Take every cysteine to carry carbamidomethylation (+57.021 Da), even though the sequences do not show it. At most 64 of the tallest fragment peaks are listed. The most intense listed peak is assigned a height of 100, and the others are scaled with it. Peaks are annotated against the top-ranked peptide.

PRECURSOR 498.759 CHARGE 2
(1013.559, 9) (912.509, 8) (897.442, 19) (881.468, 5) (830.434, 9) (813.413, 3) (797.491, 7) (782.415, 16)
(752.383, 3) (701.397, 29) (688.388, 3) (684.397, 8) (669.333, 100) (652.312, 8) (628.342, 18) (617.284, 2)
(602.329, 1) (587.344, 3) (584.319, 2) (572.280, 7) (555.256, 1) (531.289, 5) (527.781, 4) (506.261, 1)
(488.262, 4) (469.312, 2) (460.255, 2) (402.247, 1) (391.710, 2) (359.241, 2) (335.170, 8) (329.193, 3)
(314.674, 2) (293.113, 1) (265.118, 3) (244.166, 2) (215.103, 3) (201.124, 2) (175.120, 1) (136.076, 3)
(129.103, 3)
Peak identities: 175.120 (y_1 +R); 329.193 (y_3 +GP); 572.280 (y_5 +NE); 669.333 (y_6 +P); 335.170 (y_6++); 782.415 (y_7 +I); 391.710 (y_7++); 897.442 (y_8 +D); 215.103 (b_2 +VD); 555.256 (y_5-NH3); 652.312 (y_6-NH3)
Possible sequences:
  VDIPNEGPR (near certain, 99%)
Theoretical neutral mass: 995.5036 Da; Explained intensity: 53%; Cleavages seen: 6 of 8; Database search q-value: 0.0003; Protein match: AP2 domain transcription factor AP2XI-4 (BN1205_100890, B6K9N0); Order not fixed by the main ion series: N5-E6, G7-P8

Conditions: Species listed for the study: Toxoplasma gondii RH and Toxoplasma gondii PRU. The sample: genotype: HA-Flag-tagged MORC, ku80 knockout; material: parasite cell extract, affinity purified eluate gel band; treatment: anti-FLAG pull-down of MORC. Digest: trypsin.